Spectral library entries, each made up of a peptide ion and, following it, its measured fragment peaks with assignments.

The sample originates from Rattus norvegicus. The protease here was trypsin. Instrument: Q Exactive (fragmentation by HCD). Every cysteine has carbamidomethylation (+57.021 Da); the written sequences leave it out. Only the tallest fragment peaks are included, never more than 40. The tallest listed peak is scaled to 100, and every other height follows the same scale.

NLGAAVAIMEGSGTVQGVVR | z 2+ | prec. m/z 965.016
147.1138	9	?
171.1126	9	internal LG
175.1192	29	y1+
200.1403	19	a2+
216.0983	7	?
228.1343	32	b2+
235.1449	8	?
242.1509	11	internal LGA
285.1563	22	b3+
300.7855	14	?
300.8252	11	?
311.1727	8	?
334.1760	8	?
356.1932	15	b4+
382.2109	13	?
399.2344	9	a5+
410.1998	28	b5-NH3+
427.2327	24	b5+
464.2477	8	?
481.2397	9	?
509.2717	18	b6-NH3+
526.2973	14	b6+
580.3105	27	b7-NH3+
597.3352	16	b7+
657.4154	9	?
693.3924	8	b8-NH3+
815.4717	16	y8+
902.4967	18	y9+
905.4680	7	?
959.5244	58	y10+
961.4902	8	?
1070.5394	9	?
1088.5668	44	y11+
1219.6116	82	y12+
1332.7004	57	y13+
1333.6769	20	?
1403.7318	100	y14+
1502.7799	30	y15+
1503.8068	11	?
1573.8230	17	y16+
Estimated probability: 99%

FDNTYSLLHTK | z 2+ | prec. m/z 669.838
147.1129	31	y1+
155.0812	20	?
171.0763	15	?
175.1187	21	?
188.1028	26	internal NT-CO
191.1179	20	?
198.0881	15	internal NT-H2O
207.1126	38	?
216.0972	32	internal NT
217.0976	44	?
230.0776	15	internal DN
235.1079	85	a2+
239.1143	34	internal HT
248.1607	49	y2+
251.1502	18	internal LH
263.1026	98	b2+
313.1134	15	?
367.2086	44	y3-H2O+
377.1457	21	b3+
385.2200	99	y3+
433.1718	18	?
460.1838	18	b4-H2O+
478.1921	19	b4+
498.3055	38	y4+
611.3897	25	y5+
614.3314	14	?
642.3558	18	?
680.4094	19	y6-H2O+
698.4194	100	y6+
715.3754	17	?
843.4714	19	y7-H2O+
861.4836	90	y7+
893.4459	15	?
957.5112	14	?
962.5374	33	y8+
963.5237	18	?
1059.5405	16	y9-NH3+
1076.5691	41	y9+
1191.6063	23	y10+
1192.5889	17	?
Estimated probability: 99%

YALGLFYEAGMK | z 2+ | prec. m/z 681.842
147.1127	21	y1+
157.0970	10	?
159.0769	13	?
171.1128	20	?
175.1200	16	?
185.0932	9	?
186.0878	15	?
191.1181	93	?
199.1089	17	?
207.1132	49	a2+
219.1131	100	?
230.1511	11	?
235.1084	43	b2+
238.1196	10	?
283.1451	10	?
287.1366	10	?
290.1495	24	?
294.1484	19	?
300.7930	12	?
384.1860	23	?
406.2126	16	y4+
480.2480	17	?
487.3233	10	?
497.2733	10	?
617.3034	19	?
698.3188	14	y6+
730.4458	12	?
835.3955	14	?
845.3812	28	y7+
895.4084	9	?
923.3480	27	?
946.4410	14	?
1010.4384	27	?
1015.4888	37	y9+
1054.3832	12	?
1109.5093	20	?
1128.5747	19	y10+
1173.5010	32	?
1222.5824	11	?
1286.5879	19	?
Estimated probability: 99%